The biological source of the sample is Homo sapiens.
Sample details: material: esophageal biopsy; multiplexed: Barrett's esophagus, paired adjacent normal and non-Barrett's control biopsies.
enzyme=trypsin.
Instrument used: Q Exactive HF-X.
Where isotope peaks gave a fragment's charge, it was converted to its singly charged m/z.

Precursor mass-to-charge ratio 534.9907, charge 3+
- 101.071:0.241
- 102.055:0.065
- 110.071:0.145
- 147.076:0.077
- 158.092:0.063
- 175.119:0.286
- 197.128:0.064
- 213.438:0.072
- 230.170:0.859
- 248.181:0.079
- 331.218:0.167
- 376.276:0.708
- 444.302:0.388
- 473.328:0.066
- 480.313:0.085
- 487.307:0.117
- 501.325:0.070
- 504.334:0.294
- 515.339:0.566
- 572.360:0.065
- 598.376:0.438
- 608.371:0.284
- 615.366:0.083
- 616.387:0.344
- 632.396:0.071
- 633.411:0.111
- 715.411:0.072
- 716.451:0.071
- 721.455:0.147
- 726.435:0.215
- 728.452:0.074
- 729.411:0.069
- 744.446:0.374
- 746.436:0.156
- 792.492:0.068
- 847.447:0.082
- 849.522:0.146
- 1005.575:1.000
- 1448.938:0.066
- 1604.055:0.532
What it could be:
* (+229.16)-TLATQLNQQK(+229.16) (99%)
Calculated monoisotopic mass: 1601.9507 Da | Error: -0.2 ppm | Explained intensity: 58% | Cleavages seen: 9 of 9 | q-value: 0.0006 | Protein match: Dystonin (DST, Q03001) | Observed mass: 1601.950 Da | Stretches of unproven order: none
Ion assignments: 101.071 imm(Q) | 230.170 whole tag | 331.218 b1 | 376.276 y1 | 444.302 b2 | 487.307 y2-NH3 | 504.334 y2 | 515.339 b3 | 598.376 b4-H2O | 615.366 y3-NH3 | 616.387 b4 | 632.396 y3 | 716.451 a5 | 726.435 b5-H2O | 729.411 y4-NH3 | 744.446 b5 | 746.436 y4